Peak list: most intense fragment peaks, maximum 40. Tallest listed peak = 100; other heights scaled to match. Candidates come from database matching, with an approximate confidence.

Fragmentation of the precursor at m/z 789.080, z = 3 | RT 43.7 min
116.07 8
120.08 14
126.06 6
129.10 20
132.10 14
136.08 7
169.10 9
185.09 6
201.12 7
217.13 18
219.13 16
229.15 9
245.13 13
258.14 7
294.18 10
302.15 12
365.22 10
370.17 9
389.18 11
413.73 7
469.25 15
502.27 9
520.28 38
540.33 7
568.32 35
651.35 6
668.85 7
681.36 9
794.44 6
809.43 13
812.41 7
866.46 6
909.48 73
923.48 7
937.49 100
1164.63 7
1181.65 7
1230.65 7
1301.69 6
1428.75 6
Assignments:
imm F	120.08
y1	132.10
b2	185.09
y2-H2O	201.12
int(PF-CO)	217.13
y2	219.13
int(PF)	245.13
y3-H2O	258.14
int(PPV)	294.18
int(PFG)	302.15
int(PPVA)	365.22
int(PSGQ)	370.17
int(PFGS)	389.18
y5-H2O	502.27
y5	520.28
a5	540.33
b5	568.32
b13++	651.35
b8	809.43
b18++	923.48
b9	937.49
b12	1230.65
b13	1301.69
y14	1428.75
Best match: SPRQVPSGQPPVASTQLDPFGSL
Posterior probability: 0.90
Mods: none | Elemental formula: C104H165N29O34 | Calculated monoisotopic mass: 2364.2074 Da | Share of listed intensity explained: 65% | Backbone bonds with an ion: 9 of 22 | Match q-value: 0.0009 | Source protein: Phosphatidylinositol-binding clathrin assembly protein LAP (LOC103516095, A0A1S3DCN5) | Protein positions: 586-608 | Neutral mass: 2364.218 Da

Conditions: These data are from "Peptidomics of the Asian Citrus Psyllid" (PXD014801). Sample source (organism): Diaphorina citri. Enzyme field: none; sample not digested. The mass spectrometer was Orbitrap Fusion Lumos.